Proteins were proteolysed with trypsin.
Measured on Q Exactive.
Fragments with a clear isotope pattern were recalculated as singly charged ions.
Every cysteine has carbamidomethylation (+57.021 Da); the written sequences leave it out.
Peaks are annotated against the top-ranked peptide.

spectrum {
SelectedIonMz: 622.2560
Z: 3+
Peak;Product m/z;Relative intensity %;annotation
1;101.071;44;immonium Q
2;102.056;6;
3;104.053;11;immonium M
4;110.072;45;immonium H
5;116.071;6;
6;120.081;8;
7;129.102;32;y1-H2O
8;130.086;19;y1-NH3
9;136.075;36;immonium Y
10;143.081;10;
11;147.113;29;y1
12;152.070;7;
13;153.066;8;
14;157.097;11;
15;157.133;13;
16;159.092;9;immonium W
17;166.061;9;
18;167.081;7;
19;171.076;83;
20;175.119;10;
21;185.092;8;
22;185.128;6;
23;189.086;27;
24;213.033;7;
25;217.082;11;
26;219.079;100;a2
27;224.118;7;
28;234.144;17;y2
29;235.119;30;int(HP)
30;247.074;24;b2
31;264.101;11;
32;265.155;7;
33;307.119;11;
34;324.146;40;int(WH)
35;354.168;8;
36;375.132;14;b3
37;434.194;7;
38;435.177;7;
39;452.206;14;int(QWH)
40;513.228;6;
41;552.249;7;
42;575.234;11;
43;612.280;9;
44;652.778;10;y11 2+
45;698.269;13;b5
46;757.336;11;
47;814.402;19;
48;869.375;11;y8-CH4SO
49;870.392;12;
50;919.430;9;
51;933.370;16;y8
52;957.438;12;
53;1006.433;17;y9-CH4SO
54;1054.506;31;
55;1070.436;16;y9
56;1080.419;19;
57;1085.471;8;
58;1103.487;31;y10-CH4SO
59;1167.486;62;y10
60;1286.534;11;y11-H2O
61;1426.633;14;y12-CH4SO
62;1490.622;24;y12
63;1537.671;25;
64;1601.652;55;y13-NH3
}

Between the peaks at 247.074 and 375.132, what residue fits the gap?
The difference is 128.058, which corresponds to glutamine (Q), residue mass 128.059.

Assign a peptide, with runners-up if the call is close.
  DMQWHPHGCYTM(ox)ASK: 99%